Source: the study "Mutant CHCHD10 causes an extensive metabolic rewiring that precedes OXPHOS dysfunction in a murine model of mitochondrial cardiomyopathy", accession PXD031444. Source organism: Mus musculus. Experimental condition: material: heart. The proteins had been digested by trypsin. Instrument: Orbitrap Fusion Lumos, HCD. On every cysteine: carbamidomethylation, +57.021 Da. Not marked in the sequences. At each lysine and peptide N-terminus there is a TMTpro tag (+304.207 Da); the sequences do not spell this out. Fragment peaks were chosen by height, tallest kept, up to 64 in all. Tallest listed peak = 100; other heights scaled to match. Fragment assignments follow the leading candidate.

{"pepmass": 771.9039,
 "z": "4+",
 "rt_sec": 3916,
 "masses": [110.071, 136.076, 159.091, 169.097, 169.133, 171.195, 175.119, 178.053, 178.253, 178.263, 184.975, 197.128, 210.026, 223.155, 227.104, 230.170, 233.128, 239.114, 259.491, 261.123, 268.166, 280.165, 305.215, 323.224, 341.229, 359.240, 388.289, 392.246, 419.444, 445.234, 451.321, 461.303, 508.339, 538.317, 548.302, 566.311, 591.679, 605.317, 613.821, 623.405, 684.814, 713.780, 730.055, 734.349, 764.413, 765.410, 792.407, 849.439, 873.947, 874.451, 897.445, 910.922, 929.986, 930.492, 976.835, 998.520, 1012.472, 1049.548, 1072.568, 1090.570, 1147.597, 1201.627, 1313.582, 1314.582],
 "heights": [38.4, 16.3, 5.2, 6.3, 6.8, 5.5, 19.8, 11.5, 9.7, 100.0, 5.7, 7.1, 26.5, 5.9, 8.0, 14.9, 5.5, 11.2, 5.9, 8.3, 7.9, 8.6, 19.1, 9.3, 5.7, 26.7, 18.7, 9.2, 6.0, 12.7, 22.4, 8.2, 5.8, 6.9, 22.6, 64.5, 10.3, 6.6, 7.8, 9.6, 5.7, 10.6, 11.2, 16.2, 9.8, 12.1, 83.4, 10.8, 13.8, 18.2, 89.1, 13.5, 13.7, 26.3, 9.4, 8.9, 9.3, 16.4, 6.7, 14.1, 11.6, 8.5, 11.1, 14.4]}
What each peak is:
897.445: y7
792.407: b5
566.311: b3
110.071: immonium H
359.240: y3
930.492: y12++ 13C
548.302: b3-H2O
175.119: y1
305.215: whole tag
136.076: immonium Y
1314.582: y10 13C
929.986: y12++
730.055: b14+++
239.114: internal-TH
1313.582: y10
849.439: internal-KWDD
764.413: a5
1012.472: y8
392.246: b1
998.520: y13++
261.123: internal-PY
227.104: internal-PE
613.821: b9++
197.128: internal-PV
538.317: a3
169.133: internal-PV-CO
341.229: y3-H2O
233.128: internal-PY-CO
159.091: immonium W
Matches: {"SSSPEPVTHLKWDDPYYDIAR": 0.99}
Precursor error: +0.5 ppm | Cleavages seen: 10 of 20 | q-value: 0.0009 | Taxon: Mus musculus | Neutral mass: 3083.586 Da | Stretches of unproven order: P4-E5, P6-T8, L10-K11, W12-D13, P15-D18, I19-A20